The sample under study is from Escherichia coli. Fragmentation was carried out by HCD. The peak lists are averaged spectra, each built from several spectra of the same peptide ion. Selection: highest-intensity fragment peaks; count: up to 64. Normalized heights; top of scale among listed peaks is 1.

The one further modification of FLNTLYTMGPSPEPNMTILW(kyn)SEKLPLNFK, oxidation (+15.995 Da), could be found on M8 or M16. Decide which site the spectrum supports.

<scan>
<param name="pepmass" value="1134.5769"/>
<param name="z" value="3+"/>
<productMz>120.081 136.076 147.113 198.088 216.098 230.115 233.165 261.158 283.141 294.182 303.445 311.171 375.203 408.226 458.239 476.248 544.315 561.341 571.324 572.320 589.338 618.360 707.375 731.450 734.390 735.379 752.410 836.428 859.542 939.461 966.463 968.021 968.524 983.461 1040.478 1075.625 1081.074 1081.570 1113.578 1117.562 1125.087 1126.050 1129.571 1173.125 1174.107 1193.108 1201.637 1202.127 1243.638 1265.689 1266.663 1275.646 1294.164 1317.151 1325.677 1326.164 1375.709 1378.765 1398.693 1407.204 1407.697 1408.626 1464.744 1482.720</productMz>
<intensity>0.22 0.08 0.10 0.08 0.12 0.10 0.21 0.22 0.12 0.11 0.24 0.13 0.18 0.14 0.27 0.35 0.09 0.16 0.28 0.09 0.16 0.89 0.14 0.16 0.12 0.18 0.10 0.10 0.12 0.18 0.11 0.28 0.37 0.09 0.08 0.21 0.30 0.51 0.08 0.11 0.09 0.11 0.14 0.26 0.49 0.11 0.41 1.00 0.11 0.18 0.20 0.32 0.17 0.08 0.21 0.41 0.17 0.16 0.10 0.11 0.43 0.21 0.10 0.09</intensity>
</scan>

Putting the modification on M8 matches y16++ at 968.021, y18++ at 1081.074 and y21++ at 1201.637; putting it on M16 does not. M8 is the site: FLNTLYTM(ox)GPSPEPNMTILW(kyn)SEKLPLNFK.

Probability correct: 99%
Annotation: y21++ 13C (1202.127) | y5 (618.360) | y18++ 13C (1081.570) | y23++ 13C (1326.164) | y21++ (1201.637) | y16++ 13C (968.524) | b4 (476.248) | y18++ (1081.074) | y16++ (968.021) | b5-H2O (571.324) | b4-H2O (458.239) | y20++ (1173.125) | imm F (120.081) | b2 (261.158) | a2 (233.165) | y23++ (1325.677) | y9 (1075.625) | y22-NH3++ (1266.663) | b6-NH3 (735.379) | b3 (375.203) | y10 (1265.689) | y11 (1378.765) | a5 (561.341) | b5 (589.338) | y6 (731.450) | y3 (408.226) | internal NT (216.098) | y7 (859.542) | b6-H2O (734.390) | y2 (294.182) | y24++ (1407.204) | y21-NH3++ (1193.108) | y24-NH3++ (1398.693) | b7-NH3 (836.428) | y1 (147.113) | b6 (752.410) | b5-NH3 (572.320) | b8-NH3 (983.461) | y23-NH3++ (1317.151) | internal NT-H2O (198.088) | b9-NH3 (1040.478) | imm Y (136.076)